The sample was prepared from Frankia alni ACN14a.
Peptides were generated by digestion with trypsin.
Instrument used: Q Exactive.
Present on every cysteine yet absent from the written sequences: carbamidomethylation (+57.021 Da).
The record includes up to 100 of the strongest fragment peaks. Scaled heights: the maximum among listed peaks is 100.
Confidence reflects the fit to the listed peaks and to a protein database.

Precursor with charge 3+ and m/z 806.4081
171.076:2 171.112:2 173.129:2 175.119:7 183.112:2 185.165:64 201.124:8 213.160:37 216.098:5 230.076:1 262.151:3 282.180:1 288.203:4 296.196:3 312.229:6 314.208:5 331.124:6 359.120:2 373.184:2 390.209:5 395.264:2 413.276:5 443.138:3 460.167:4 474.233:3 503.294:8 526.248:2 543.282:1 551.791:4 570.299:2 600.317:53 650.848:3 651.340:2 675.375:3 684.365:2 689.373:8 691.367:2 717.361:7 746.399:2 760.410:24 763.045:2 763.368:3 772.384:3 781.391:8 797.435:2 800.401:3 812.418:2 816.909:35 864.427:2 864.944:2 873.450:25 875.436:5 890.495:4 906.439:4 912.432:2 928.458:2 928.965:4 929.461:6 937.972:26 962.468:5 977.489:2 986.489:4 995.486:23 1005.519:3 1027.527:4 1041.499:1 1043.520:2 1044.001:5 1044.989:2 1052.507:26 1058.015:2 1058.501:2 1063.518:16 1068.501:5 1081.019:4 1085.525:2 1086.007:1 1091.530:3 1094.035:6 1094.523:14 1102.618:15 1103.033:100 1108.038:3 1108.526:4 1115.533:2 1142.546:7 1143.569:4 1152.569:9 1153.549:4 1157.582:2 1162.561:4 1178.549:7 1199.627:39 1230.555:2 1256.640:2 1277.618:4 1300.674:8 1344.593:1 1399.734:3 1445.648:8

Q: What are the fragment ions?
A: 175.119 = y(1) +R, 262.151 = y(2) +S, 390.209 = y(3) +Q, 503.294 = y(4) +I, 689.373 = y(5) +W, 760.410 = y(6) +A, 875.436 = y(7) +D, 962.468 = y(8) +S, 1063.518 = y(9) +T, 1178.549 = y(10) +D, 1277.618 = y(11) +V, 717.361 = y(12) 2+ +R, 781.391 = y(13) 2+ +Q, 816.909 = y(14) 2+ +A, 873.450 = y(15) 2+ +I, 937.972 = y(16) 2+ +E, 995.486 = y(17) 2+ +D, 1052.507 = y(18) 2+ +N, 1103.033 = y(19) 2+ +T, 1152.569 = y(20) 2+ +V, 213.160 = b(2) +LV, 314.208 = b(3) +T, 543.282 = b(5) +ND, 373.184 = y(3)-NH3, 772.384 = y(13)-H2O 2+, 864.944 = y(15)-NH3 2+, 928.965 = y(16)-H2O 2+, 929.461 = y(16)-NH3 2+, 986.489 = y(17)-H2O 2+, 1044.001 = y(18)-NH3 2+, 1094.035 = y(19)-H2O 2+, 1094.523 = y(19)-NH3 2+, 1143.569 = y(20)-H2O 2+, 296.196 = b(3)-H2O, 526.248 = b(5)-NH3, 185.165 = a(2), 800.401 = precursor-H2O 3+, 173.129 = internal VT-CO, 183.112 = internal VT-H2O, 201.124 = internal VT, 216.098 = internal TN, 230.076 = internal ND, 331.124 = internal TND, 359.120 = internal NDE, 460.167 = internal TNDE

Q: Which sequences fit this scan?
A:
1. LVTNDEIAQRVDTSDAWIQSR: firm
Looks chimeric with: QVGQTGIPVYNVANACATGATAVR [z=3] - 675.375 = y(7), 684.365 = b(7), 977.489 = y(10), 1091.530 = y(11), 1162.561 = y(12)